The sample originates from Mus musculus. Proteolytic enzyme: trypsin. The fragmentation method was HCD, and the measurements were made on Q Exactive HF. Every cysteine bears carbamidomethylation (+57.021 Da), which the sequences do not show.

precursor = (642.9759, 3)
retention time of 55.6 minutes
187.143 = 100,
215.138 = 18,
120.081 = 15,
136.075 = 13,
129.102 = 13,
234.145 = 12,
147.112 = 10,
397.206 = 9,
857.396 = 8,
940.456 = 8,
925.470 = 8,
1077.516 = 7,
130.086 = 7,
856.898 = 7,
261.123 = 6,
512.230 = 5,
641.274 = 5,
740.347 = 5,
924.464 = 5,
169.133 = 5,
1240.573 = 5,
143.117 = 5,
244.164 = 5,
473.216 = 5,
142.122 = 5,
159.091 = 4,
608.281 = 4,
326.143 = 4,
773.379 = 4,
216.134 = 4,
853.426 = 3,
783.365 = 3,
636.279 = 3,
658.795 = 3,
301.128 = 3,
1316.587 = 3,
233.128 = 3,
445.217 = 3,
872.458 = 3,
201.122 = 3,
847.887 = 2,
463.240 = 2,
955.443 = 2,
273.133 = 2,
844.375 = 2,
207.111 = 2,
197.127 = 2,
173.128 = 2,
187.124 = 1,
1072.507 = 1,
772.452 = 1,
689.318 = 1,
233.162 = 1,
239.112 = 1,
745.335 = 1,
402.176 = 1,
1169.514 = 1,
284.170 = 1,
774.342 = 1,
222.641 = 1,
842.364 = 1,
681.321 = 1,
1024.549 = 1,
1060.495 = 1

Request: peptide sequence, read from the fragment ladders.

The precursor, m/z 642.9759 with charge state 3+, has neutral mass 1925.906 Da.

With water plus a proton (19.018) as the starting point, the y ladder from the C-terminus reads:
y1 147.112: +128.094 = K
y2 234.145: +87.033 = S
y3 397.206: +163.061 = Y
y4 512.230: +115.024 = D
y5 641.274: +129.044 = E
y6 740.347: +99.073 = V
y7 853.426: +113.079 = L/I
y8 940.456: +87.030 = S
y9 1077.516: +137.060 = H
y10 1240.573: +163.057 = Y
Gap from the last y ion to MH+: 686.34 = a gap of unknown composition

Together the steps give [686.34]YHSLVEDYSK, with each open stretch written as its mass. Any L could be I.

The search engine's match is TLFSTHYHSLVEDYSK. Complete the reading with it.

686.34: TLFSTH, 686.339 by calculation
Calculated mass 1925.916 Da; observed 1925.906 Da.

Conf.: high, 99%
Annotation:
- 120.081: imm. F
- 129.102: y1-18
- 130.086: y1-17
- 136.075: imm. Y
- 147.112: y1
- 173.128: int(SL-28)
- 187.143: a2
- 197.127: b2-18
- 201.122: int(SL)
- 215.138: b2
- 216.134: y2-18
- 234.145: y2
- 239.112: int(TH)
- 273.133: int(HY-28)
- 301.128: int(HY)
- 326.143: int(STH)
- 397.206: y3
- 402.176: int(THY)
- 512.230: y4
- 641.274: y5
- 689.318: y11^2
- 740.347: y6
- 783.365: y13^2
- 847.887: y14-18^2
- 853.426: y7
- 856.898: y14^2
- 857.396: y14^2 isotope
- 940.456: y8
- 1060.495: y9-17
- 1077.516: y9
- 1240.573: y10